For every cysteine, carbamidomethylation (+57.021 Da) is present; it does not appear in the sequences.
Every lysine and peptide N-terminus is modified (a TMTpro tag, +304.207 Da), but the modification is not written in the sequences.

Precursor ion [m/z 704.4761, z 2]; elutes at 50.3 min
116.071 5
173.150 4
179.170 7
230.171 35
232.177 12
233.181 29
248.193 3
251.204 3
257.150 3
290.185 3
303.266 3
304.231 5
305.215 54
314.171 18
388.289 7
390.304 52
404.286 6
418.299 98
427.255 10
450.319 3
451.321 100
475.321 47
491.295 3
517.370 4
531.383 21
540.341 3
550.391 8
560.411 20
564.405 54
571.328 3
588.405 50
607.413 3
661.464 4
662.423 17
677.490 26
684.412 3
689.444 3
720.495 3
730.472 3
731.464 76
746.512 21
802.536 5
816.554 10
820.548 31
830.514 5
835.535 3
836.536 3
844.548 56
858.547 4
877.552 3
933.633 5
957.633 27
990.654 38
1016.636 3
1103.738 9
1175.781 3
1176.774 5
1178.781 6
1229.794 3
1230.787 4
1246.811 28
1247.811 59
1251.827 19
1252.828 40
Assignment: IGIE[+14.0157]IIK (0.90)
Formula: C54[13C]14H120N10[15N]4O16
Calculated monoisotopic mass: 1406.9358 Da
Error: +1.3 ppm
Matched intensity: 65%
Cleavages seen: 6 of 6
Neutral mass: 1406.938 Da
Residues the ladder does not order: none
Peak annotations: 257.150 = int. IE[+14.0157], 305.215 = tag ion, 314.171 = int. GIE[+14.0157], 390.304 = a1, 418.299 = b1, 427.255 = int. GIE[+14.0157]I, 451.321 = y1, 475.321 = b2, 560.411 = a3, 564.405 = y2, 588.405 = b3, 677.490 = y3, 731.464 = b4, 802.536 = y4-H2O, 816.554 = a5, 820.548 = y4, 844.548 = b5, 933.633 = y5, 957.633 = b6, 990.654 = y6

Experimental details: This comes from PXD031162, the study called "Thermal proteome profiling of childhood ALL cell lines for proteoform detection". The analysed material came from Homo sapiens. Conditions of this sample: material: cells; health: childhood B cell precursor acute lymphoblastic leukemia; extract: soluble protein after heat treatment; fraction: 56. Digestion of the proteins employed trypsin. Spectra were recorded on Q Exactive HF using HCD fragmentation.